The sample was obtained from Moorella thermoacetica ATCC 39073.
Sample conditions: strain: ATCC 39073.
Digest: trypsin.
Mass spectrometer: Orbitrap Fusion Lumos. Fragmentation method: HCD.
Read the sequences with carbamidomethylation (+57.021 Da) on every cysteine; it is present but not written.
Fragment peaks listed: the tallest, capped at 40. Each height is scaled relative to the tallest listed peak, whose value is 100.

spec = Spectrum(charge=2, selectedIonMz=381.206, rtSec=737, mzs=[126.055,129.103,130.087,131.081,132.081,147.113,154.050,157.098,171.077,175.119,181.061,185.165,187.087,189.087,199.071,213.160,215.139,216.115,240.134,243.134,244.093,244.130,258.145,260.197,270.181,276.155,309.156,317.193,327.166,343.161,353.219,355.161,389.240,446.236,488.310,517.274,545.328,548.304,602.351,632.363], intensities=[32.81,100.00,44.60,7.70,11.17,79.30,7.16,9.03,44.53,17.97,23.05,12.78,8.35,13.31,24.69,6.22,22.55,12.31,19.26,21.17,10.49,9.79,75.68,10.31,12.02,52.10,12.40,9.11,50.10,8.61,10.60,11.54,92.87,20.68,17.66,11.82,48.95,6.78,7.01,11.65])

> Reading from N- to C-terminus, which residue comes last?
The residue is lysine (K).

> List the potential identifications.
ESGVLEK
Chance of being right: 99%

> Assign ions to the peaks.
[(147.113, "y1"), (276.155, "y2"), (389.240, "y3"), (488.310, "y4"), (545.328, "y5"), (632.363, "y6"), (129.103, "y1-18"), (130.087, "y1-17"), (258.145, "y2-18"), (199.071, "b2-18"), (355.161, "b4-18"), (189.087, "a2"), (157.098, "internal GV"), (185.165, "internal VL-28"), (213.160, "internal VL"), (215.139, "internal LE-28"), (243.134, "internal LE"), (244.130, "internal SGV"), (270.181, "internal GVL")]

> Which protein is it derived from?
ATP synthase subunit beta (atpD, Q2RFX9), residues 196 to 202; it is shared, with other genes numbering 1.

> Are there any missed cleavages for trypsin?
It has none.

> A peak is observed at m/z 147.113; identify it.
Assignment for m/z 147.113: y1, i.e. the last residue (K), charge 1+.

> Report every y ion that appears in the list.
y1, y2, y3, y4, y5 and y6.